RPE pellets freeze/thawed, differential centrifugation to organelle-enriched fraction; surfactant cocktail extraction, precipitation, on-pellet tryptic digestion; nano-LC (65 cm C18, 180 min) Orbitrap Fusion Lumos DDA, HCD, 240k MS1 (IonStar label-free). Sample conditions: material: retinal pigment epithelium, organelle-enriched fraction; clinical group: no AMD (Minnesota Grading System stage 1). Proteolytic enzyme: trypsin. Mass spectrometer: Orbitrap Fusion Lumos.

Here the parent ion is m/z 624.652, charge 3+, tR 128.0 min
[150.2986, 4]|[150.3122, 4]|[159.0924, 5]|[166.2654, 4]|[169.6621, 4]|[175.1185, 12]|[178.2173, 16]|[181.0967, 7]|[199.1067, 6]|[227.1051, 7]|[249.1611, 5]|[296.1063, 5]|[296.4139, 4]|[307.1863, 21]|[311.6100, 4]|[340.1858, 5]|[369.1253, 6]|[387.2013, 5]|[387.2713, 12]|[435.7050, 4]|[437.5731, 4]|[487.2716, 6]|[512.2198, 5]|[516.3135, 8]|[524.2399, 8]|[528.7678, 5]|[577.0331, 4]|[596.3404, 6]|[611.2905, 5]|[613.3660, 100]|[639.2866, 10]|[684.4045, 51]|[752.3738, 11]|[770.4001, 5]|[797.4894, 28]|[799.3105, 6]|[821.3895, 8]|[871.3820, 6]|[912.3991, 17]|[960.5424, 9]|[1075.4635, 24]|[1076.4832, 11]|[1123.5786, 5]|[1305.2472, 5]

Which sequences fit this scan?
LSHDWLC(+57.02)YLAPEIVR
ID confidence: almost certain, 99%

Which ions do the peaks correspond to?
m/z 613.37: y_5
m/z 684.40: y_6
m/z 797.49: y_7
m/z 1075.46: b_8
m/z 307.19: y_5++
m/z 912.40: b_7
m/z 175.12: y_1
m/z 387.27: y_3
m/z 752.37: b_6
m/z 639.29: b_5
m/z 960.54: y_8
m/z 516.31: y_4
m/z 227.11: b_4++
m/z 596.34: y_5-NH3
m/z 611.29: a_5
m/z 159.09: immonium W
m/z 340.19: internal-PEI

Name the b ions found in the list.
b4, b5, b6, b7 and b8.

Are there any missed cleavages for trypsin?
Missed cleavages: none.

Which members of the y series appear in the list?
y1, y3, y4, y5, y6, y7 and y8.

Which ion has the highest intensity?
The ion at m/z 613.3660 is y_5, corresponding to the last 5 residues (PEIVR), charge 1+.